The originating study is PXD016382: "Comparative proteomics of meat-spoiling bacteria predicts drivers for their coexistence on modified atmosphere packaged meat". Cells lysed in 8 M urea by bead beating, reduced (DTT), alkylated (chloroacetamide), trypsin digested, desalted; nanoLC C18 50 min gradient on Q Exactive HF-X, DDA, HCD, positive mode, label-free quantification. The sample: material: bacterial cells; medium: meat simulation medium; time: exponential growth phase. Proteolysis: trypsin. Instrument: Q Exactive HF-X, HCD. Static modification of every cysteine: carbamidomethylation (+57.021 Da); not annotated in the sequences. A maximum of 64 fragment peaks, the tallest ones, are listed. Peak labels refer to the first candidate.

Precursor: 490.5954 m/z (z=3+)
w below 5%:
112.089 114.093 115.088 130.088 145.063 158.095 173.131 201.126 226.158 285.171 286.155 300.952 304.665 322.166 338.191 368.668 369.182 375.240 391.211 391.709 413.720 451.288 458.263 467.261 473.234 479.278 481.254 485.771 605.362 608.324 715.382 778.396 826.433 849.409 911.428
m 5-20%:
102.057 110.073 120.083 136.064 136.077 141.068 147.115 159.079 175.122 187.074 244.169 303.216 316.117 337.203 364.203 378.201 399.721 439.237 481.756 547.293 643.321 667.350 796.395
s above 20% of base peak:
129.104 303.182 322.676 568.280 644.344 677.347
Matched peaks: y1 (175.122), y3 (375.240), y5 (547.293), y6 (644.344), y6++ (322.676), y7 (715.382), b4 (479.278), b5 (608.324), b5++ (304.665), b6++ (378.201), b7 (826.433), b7++ (413.720), y1-NH3 (158.095), b9-H2O++ (481.756), imm(E) (102.057), imm(H) (110.073), imm(R-NH3) (112.089), imm(F) (120.083)
Candidates:
1) KVNHEFAPGDTVR (confidence 99%)
Mods: none | Elemental formula: C64H100N20O20 | Bond coverage: 7 of 12 | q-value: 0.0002 | Observed mass: 1468.764 Da | Order not fixed by the main ion series: K1-H4, G9-D10, T11-V12